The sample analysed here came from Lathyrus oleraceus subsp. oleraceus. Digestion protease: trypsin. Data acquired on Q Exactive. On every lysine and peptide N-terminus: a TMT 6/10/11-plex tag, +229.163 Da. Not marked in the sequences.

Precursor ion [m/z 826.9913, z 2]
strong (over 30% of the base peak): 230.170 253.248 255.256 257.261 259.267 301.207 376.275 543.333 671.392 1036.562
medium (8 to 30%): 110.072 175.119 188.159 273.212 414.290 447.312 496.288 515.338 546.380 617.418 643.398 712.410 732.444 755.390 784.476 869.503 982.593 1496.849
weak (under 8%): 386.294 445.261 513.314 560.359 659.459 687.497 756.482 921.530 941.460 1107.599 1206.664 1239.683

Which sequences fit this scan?
ALEQLHDAVAK 99%

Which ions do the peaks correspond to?
110.072 (immonium H), 230.170 (intact tag), 273.212 (a1), 301.207 (b1), 376.275 (y1), 386.294 (a2), 414.290 (b2), 447.312 (y2), 515.338 (a3), 543.333 (b3), 546.380 (y3), 617.418 (y4), 643.398 (a4), 671.392 (b4), 732.444 (y5), 756.482 (a5), 784.476 (b5), 869.503 (y6), 921.530 (b6), 982.593 (y7), 1036.562 (b7), 1107.599 (b8), 1206.664 (b9), 1239.683 (y9)

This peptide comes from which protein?
Superoxide dismutase [Mn], mitochondrial (SODA, P27084, Pisum sativum), residues 79 to 89 (other genes whose proteins hold it: 1).